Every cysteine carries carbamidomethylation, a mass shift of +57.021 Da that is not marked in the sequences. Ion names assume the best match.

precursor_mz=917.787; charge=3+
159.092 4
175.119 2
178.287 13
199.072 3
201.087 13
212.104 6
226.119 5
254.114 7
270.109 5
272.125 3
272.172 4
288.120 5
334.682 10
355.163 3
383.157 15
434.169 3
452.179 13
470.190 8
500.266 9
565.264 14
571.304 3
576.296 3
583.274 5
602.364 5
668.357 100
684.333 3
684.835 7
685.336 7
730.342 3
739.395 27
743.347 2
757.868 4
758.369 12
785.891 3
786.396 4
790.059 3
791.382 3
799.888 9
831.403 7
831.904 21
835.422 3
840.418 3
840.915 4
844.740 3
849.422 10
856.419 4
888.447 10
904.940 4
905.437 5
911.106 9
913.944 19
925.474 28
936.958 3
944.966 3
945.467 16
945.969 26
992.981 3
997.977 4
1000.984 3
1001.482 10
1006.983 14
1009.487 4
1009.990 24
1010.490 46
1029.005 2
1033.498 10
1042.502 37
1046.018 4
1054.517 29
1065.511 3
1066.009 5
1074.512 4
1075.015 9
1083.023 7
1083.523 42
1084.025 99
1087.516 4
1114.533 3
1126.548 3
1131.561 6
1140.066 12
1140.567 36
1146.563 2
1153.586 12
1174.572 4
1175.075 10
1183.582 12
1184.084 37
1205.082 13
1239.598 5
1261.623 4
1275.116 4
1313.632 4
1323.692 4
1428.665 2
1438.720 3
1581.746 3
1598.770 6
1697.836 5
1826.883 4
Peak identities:
- y1 +R, 175.119
- y2 +P, 272.172
- y4 +PM, 500.266
- y5 +A, 571.304
- y6 +P, 668.357
- y6^2, 334.682
- y7 +A, 739.395
- y8 +W, 925.474
- y9 +E, 1054.517
- y10 +V, 1153.586
- y12 +GL, 1323.692
- y13 +D, 1438.720
- y19^2, 1046.018
- y22^2 +GNF, 1205.082
- y23^2 +L, 1261.623
- b13, 1313.632
- b14 +D, 1428.665
- b15^2 +G, 743.347
- b16 +L, 1598.770
- b16^2, 799.888
- b17 +V, 1697.836
- b17^2, 849.422
- b18 +E, 1826.883
- b18^2, 913.944
- b19^2 +W, 1006.983
- b20^2 +A, 1042.502
- b22^2 +PA, 1126.548
- b23^2 +P, 1175.075
- b3-H2O, 212.104
- b16-NH3, 1581.746
- b16-NH3^2, 791.382
- b17-H2O^2, 840.418
- b17-NH3^2, 840.915
- b18-H2O^2, 904.940
- b18-NH3^2, 905.437
- b19-H2O^2, 997.977
- b20-H2O^2, 1033.498
- internal GVD, 272.125
- imm(W), 159.092
Possible identities:
  GTALGNFGVDHMLDGLVEWAPAPMPR | secure, 99%
Theoretical neutral mass: 2750.3309 Da | Bonds covered: 16 of 25 | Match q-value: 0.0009 | Protein match: Peptide chain release factor 3 (prfC, P0A7I6) | Precursor neutral mass: 2750.339 Da | Cleavage: one end was not made by the enzyme | Order not fixed by the main ion series: G1-A3, G5-F7, G8-L13

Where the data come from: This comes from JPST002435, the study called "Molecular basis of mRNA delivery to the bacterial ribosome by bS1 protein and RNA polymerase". Species of origin: Escherichia coli. Conditions of this sample: fraction: peptide SEC fraction 7. Digestion of the proteins employed trypsin. Mass spectrometer Orbitrap Fusion Lumos, fragmentation HCD.